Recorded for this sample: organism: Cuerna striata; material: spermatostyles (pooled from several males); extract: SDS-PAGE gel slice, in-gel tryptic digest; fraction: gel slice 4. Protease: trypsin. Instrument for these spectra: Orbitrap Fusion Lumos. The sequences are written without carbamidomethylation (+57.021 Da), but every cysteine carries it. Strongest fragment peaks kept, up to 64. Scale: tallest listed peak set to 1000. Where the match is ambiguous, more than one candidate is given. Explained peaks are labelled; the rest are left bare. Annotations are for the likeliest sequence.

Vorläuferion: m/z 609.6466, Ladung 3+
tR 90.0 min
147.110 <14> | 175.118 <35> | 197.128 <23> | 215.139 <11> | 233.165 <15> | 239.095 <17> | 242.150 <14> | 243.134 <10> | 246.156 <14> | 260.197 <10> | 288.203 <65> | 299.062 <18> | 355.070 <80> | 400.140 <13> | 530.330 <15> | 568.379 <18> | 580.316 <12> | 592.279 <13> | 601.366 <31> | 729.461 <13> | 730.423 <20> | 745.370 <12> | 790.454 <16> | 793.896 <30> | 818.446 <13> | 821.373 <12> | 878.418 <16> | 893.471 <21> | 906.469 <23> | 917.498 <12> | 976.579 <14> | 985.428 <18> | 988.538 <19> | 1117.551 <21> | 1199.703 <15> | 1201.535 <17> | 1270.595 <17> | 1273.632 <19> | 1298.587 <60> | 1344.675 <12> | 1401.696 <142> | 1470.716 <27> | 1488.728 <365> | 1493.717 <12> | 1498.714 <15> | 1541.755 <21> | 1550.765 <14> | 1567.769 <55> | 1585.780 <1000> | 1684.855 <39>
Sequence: unknown